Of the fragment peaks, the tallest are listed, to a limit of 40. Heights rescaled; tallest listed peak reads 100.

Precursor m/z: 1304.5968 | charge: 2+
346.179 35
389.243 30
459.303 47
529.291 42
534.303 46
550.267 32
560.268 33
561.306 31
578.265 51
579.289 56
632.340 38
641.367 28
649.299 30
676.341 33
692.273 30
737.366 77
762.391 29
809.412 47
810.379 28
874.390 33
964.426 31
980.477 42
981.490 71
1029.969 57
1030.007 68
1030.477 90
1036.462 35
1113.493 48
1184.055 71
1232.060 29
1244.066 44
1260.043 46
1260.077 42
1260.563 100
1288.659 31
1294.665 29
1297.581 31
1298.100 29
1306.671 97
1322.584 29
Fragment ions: 389.243 y3 +LEK, 737.366 y7, 980.477 y10 +TAA, 578.265 b4, 649.299 b5 +A, 762.391 b6 +L, 550.267 a4
Call: (fo)-LC(pam)YVALDFEQEM(ox)ATAASSSSLEK (35%)

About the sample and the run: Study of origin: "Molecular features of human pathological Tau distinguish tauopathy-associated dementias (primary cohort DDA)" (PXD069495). The biological source of the sample is Homo sapiens. The sample: material: cerebral cortex; clinical group: chronic traumatic encephalopathy; extract: sarkosyl-insoluble fraction. Proteins were cut into peptides with trypsin. Measured on timsTOF Pro.